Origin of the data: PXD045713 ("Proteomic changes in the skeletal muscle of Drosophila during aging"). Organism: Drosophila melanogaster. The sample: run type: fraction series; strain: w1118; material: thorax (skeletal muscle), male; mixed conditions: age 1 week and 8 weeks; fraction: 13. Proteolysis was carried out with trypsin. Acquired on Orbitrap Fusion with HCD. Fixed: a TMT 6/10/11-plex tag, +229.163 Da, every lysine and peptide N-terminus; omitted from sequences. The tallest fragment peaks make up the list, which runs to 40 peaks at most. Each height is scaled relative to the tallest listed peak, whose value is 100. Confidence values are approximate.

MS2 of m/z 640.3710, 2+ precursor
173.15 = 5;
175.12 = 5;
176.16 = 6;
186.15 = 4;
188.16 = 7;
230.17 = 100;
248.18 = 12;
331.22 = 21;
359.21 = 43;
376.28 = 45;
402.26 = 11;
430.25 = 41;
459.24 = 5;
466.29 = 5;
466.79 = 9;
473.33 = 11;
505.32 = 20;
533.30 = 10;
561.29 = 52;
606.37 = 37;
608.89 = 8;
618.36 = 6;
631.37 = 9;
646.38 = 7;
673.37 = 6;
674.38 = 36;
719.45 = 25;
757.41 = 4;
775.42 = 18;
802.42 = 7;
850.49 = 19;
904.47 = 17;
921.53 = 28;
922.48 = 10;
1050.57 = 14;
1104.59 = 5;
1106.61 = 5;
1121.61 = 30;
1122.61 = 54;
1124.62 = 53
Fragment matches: 230.17 = tag ion | 561.29 = b3 | 376.28 = y1 | 359.21 = b1 | 430.25 = b2 | 606.37 = y3 | 674.38 = b4 | 921.53 = y6 | 719.45 = y4 | 331.22 = a1 | 505.32 = y2 | 850.49 = y5 | 775.42 = b5 | 904.47 = b6 | 402.26 = a2 | 533.30 = a3 | 631.37 = p-H2O++ | 646.38 = a4 | 757.41 = b5-H2O
Putative IDs:
- EAMLTEK	99%
Modifications: only the fixed ones | Molecular formula: C50[13C]8H100N10[15N]2O17S | Calculated monoisotopic mass: 1278.7259 Da | Error: +1.2 ppm | Backbone bonds with an ion: 6 of 6 | From protein: Zinc finger protein pita (pita, Q95RQ8) | Position in protein: 9-15 | Measured neutral mass: 1278.727 Da | Stretches of unproven order: none